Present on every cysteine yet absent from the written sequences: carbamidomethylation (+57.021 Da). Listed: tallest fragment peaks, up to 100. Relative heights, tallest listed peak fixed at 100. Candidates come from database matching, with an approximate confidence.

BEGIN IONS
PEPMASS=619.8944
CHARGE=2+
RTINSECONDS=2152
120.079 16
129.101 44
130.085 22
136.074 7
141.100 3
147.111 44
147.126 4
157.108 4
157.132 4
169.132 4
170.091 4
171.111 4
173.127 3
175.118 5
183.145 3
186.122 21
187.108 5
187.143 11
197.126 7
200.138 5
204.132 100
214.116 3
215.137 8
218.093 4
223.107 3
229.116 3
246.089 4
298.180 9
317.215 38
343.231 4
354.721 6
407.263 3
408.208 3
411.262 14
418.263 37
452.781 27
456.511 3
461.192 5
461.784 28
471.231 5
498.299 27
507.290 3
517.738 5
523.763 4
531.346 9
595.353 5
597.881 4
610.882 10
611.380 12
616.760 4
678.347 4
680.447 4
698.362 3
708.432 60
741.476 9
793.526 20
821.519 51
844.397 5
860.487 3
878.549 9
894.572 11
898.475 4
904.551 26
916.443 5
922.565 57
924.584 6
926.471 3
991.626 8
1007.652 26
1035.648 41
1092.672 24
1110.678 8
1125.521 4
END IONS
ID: RVIEPLITLGK, probability 99%
Modifications: none | Molecular formula: C57H103N15O15 | Theoretical neutral mass: 1237.7758 Da | Precursor error: -1.3 ppm | Share of listed intensity explained: 81% | Cleavages seen: 7 of 10 | Precursor neutral mass: 1237.774 Da | Order taken from the database: R1-E4
Annotation: 204.13 y2 | 708.43 b6 | 922.57 b8 | 821.52 b7 | 147.11 y1 | 129.10 y1-H2O | 1035.65 b9 | 317.22 y3 | 418.26 y4 | 461.78 b8^2 | 452.78 b8-H2O^2 | 498.30 b4 | 1007.65 a9 | 904.55 b8-H2O | 1092.67 b10 | 130.09 y1-NH3 | 186.12 y2-H2O | 793.53 a7 | 411.26 b7^2 | 611.38 prec-NH3^2 | 894.57 a8 | 187.14 IT-CO internal | 610.88 prec-H2O^2 | 741.48 y7 | 298.18 b5^2 | 531.35 y5 | 215.14 IT internal | 197.13 IT-H2O internal | 354.72 b6^2 | 595.35 b5 | 187.11 y2-NH3 | 171.11 LG internal

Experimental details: The enzyme used for digestion was trypsin. Tandem mass spectra were obtained on Orbitrap Exploris 480 by means of HCD fragmentation.